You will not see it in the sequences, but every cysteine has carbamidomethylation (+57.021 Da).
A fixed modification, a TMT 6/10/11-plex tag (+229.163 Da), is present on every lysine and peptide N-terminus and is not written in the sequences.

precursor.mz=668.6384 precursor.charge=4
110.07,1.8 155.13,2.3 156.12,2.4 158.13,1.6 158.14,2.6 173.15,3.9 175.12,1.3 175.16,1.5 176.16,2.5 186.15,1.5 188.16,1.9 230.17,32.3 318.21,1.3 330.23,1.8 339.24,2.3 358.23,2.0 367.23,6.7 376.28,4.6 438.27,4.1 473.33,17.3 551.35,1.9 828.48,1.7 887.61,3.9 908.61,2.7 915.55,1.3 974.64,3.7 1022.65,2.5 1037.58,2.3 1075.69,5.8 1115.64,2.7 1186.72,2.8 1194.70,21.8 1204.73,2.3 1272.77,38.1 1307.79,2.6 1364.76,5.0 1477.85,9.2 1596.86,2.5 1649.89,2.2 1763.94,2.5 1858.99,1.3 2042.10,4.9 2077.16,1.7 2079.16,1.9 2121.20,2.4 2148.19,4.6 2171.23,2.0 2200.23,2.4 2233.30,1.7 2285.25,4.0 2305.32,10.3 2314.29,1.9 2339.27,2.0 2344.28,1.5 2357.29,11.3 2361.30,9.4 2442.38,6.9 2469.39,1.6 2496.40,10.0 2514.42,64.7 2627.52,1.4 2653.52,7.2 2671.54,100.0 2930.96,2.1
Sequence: HALKNGDICETSGKPK
Confidence in the match: 99%
Could also be: none
Modified residues: only the fixed ones
Formula: C105[13C]16H203N27[15N]4O33S
Backbone bonds with an ion: 13 of 15
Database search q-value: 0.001
Taxon: Homo sapiens
Observed mass: 2670.524 Da
Fragment assignments: y1 (376.28) | y2 (473.33) | y4 (887.61) | y5 (974.64) | y6 (1075.69) | y7 (1204.73) | y8 (1364.76) | y9 (1477.85) | y11 (1649.89) | y12 (1763.94) | y13 (2121.20) | y15 (2305.32) | b1 (367.23) | b2 (438.27) | b3 (551.35) | b4 (908.61) | b5 (1022.65) | b7 (1194.70) | b8 (1307.79) | b10 (1596.86) | y7-H2O (1186.72) | a1 (339.24) | parent (2671.54) | imm. H (110.07) | cleaved tag (230.17)

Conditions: Sample species: Homo sapiens. The sample: strain: iPSC line with NKX2-1 GFP and SFTPC tdTomato reporters; material: iPSC-derived alveolar epithelial type 2 cells; genotype: doxycycline-inducible KRAS G12D in AAVS1; extract: whole proteome; tmt mix: doxycycline vs vehicle. Digestion enzyme: trypsin. The mass spectrometer was Q Exactive HF-X. The peak lists were processed by MaxQuant, which moves fragments of known charge to their 1+ m/z.